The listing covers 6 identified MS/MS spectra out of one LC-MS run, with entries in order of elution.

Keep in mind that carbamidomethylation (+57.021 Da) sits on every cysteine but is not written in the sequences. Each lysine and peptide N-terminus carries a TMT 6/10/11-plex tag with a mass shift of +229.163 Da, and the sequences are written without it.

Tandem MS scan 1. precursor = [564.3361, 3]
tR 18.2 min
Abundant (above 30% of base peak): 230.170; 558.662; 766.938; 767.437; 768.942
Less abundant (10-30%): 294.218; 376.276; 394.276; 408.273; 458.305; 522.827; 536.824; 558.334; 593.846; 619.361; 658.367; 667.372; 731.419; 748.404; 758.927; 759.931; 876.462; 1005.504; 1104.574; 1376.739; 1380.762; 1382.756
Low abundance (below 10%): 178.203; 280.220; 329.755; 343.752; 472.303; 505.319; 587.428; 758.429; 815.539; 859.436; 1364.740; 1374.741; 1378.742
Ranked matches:
* KVEQENEK (99%)
Monoisotopic mass: 1689.9870 Da | Backbone bonds with an ion: 7 of 7 | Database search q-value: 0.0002
Fragment matches:
ion	m/z
precursor-NH3^3	558.662
cleaved tag	230.170
b3^2	408.273
y3	619.361
b5^2	536.824
y1	376.276
y5	876.462
y4	748.404
y6	1005.504
b7^2	658.367
precursor-H2O^3	558.334
b6^2	593.846
y7	1104.574
b1^2	294.218
b4^2	472.303
y2	505.319
b1	587.428
b3	815.539
b2^2	343.752
y5-NH3	859.436

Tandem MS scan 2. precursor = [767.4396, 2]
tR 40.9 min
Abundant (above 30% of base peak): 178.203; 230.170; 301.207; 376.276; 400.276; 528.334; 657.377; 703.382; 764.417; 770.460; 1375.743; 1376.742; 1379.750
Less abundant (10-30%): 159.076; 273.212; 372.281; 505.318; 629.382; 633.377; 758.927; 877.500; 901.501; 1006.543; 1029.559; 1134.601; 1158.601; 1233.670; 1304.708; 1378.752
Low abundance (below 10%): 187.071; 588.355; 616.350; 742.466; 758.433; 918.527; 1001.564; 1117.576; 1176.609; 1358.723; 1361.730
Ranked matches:
* AVQEIMQEK (99%)
Monoisotopic mass: 1532.8638 Da | Backbone bonds with an ion: 8 of 8 | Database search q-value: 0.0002
Fragment matches:
ion	m/z
cleaved tag	230.170
b4	657.377
b1	301.207
y4	764.417
y1	376.276
b5	770.460
b2	400.276
b3	528.334
b7	1029.559
y5	877.500
b6	901.501
y2	505.318
y7	1134.601
y3	633.377
a1	273.212
y6	1006.543
y8	1233.670
a4	629.382
b8	1158.601
a2	372.281
precursor-NH3^2	758.927
a5	742.466
y7-NH3	1117.576
y3-NH3	616.350
precursor-H2O^2	758.433
a7	1001.564

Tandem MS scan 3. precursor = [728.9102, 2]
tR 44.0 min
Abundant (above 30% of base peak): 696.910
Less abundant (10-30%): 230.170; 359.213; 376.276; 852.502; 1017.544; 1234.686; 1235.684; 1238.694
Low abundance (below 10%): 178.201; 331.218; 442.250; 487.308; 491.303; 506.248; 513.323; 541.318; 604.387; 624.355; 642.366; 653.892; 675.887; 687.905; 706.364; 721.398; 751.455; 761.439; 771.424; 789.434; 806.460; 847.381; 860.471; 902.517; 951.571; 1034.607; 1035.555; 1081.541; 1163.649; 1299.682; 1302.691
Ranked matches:
* EM(ox)VTFLDK (99%)
Monoisotopic mass: 1455.8049 Da | Backbone bonds with an ion: 7 of 7 | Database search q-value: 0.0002
Fragment matches:
ion	m/z
precursor-CH4SO^2	696.910
y1	376.276
cleaved tag	230.170
b7-CH4SO	1017.544
y5	852.502
b1	359.213
y7-CH4SO	1034.607
a1	331.218
y4	751.455
b4-CH4SO	642.366
b5-CH4SO	789.434
b2-CH4SO	442.250
y6	951.571
y3	604.387
b6-CH4SO	902.517
y2	491.303
b3-CH4SO	541.318
b2	506.248
b4	706.364
b7	1081.541

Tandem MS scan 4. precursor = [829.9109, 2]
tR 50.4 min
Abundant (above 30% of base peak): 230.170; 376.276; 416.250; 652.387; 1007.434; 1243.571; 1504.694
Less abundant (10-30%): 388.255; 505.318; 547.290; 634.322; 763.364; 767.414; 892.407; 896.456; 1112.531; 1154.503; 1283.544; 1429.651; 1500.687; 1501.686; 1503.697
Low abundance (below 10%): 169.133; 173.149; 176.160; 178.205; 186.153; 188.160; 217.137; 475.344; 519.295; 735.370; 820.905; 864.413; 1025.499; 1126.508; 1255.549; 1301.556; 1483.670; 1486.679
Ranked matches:
* WMSEEDFEK (99%)
Monoisotopic mass: 1657.8064 Da | Backbone bonds with an ion: 8 of 8 | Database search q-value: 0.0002
Fragment matches:
ion	m/z
cleaved tag	230.170
b6	1007.434
y3	652.387
y1	376.276
b1	416.250
y8	1243.571
y7	1112.531
b2	547.290
b4	763.364
a1	388.255
y4	767.414
b8	1283.544
b5	892.407
y5	896.456
y2	505.318
b7	1154.503
b3	634.322
y6	1025.499
a4	735.370
precursor-H2O^2	820.905
a2	519.295
a5	864.413
a7	1126.508
a8	1255.549

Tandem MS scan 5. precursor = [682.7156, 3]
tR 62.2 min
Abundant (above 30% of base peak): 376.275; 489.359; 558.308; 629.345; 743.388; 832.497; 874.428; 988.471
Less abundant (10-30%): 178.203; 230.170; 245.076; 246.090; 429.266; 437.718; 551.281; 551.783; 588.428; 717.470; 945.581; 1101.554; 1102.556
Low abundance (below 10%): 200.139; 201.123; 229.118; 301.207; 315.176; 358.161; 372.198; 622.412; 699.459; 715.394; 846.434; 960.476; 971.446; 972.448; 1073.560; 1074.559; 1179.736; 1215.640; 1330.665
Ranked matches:
* AQEANMNLLDEVLK (99%)
Monoisotopic mass: 2045.1233 Da | Backbone bonds with an ion: 13 of 13 | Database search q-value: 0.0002
Fragment matches:
ion	m/z
b5	743.388
y2	489.359
y1	376.275
b7	988.471
y5	832.497
b4	629.345
b3	558.308
b6	874.428
y3	588.428
cleaved tag	230.170
y4	717.470
y6	945.581
b8	1101.554
b2	429.266
internal-NM	246.090
internal-DE	245.076
internal-LD	229.118
a7	960.476
b1	301.207
y4-H2O	699.459
a5	715.394
b7-NH3+i	972.448
a8+i	1074.559
a6	846.434
internal-LDE	358.161
b7-NH3	971.446
internal-LD-CO	201.123
a8	1073.560

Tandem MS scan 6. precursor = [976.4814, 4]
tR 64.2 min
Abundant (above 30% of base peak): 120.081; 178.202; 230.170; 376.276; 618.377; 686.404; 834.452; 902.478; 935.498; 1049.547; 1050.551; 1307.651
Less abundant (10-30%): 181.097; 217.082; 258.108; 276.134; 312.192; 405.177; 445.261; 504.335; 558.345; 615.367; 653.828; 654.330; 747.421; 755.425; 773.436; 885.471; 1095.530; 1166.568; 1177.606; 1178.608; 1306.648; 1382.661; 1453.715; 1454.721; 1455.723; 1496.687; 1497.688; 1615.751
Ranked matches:
* SQIGASEFQEFCPTILQQLDSQACTSENQK (99%)
Monoisotopic mass: 3901.8868 Da | Backbone bonds with an ion: 19 of 29 | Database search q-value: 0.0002
Fragment matches:
ion	m/z
b7	902.478
immonium F	120.081
y1	376.276
b5	686.404
b8+i	1050.551
b8	1049.547
y6	935.498
y5	834.452
b10+i	1307.651
cleaved tag	230.170
y3	618.377
b10	1306.648
y8	1166.568
b6	773.436
b3	558.345
b4	615.367
y7	1095.530
b2	445.261
y2	504.335
b9+i	1178.608
internal-FQ	276.134
b11+2i	1455.723
b11+i	1454.721
y4	747.421
y11+i	1497.688
b9	1177.606
internal-PTI	312.192
internal-EFQ	405.177
b11	1453.715
internal-QE	258.108
internal-SE	217.082
y11	1496.687
b6-H2O	755.425

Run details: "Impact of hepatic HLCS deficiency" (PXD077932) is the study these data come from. The sample was obtained from Mus musculus. Study of how liver-specific loss of the biotin ligase Hlcs, which removes all biotin-dependent carboxylation, changes the liver proteome. Livers of 24 h fasted Hlcs floxed mice injected with eGFP (control) or iCre virus were pooled in one TMT 10-plex set and fractionated into 24 fractions. Conditions of this sample: run type: fraction series; material: liver; genotype: Hlcs floxed; time: 24 h fasted; tmt mix: eGFP-injected control and iCre-injected Hlcs liver knockout; fraction: 2. The proteins underwent trypsin digestion. Which instrument and fragmentation? Orbitrap Fusion Lumos and HCD.